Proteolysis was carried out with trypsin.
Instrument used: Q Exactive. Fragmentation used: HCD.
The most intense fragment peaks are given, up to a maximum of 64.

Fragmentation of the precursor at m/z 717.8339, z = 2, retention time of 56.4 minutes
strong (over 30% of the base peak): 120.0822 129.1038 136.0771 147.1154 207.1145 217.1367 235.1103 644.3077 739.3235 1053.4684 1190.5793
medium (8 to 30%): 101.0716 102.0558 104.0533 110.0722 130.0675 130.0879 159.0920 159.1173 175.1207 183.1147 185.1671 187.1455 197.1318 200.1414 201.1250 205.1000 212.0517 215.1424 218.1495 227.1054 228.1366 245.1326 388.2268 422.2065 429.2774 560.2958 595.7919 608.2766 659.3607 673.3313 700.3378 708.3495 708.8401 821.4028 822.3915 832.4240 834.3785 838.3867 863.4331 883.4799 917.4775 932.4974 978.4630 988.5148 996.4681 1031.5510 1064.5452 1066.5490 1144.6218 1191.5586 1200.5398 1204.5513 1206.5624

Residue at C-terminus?
The residue is lysine (K).

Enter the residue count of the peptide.
It has 14 residues.

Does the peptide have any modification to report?
Modifications to report: none.

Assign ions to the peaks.
102.0558,E immonium
104.0533,M immonium
120.0822,F immonium
129.1038,y_1-H2O
130.0879,y_1-NH3
147.1154,y_1
207.1145,a_2
235.1103,b_2
422.2065,y_4
608.2766,y_6
739.3235,y_7
838.3867,y_8
978.4630,y_10-H2O
996.4681,y_10
1053.4684,y_11
1200.5398,y_12

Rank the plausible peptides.
SFFGGTVMGESGMK
Probability correct: 99%

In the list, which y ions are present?
y1, y4, y6, y7, y8, y10, y11 and y12.

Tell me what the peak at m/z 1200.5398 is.
At m/z 1200.5398 the ion is y_12, which denotes the last 12 residues (FGGTVMGESGMK), charge 1+.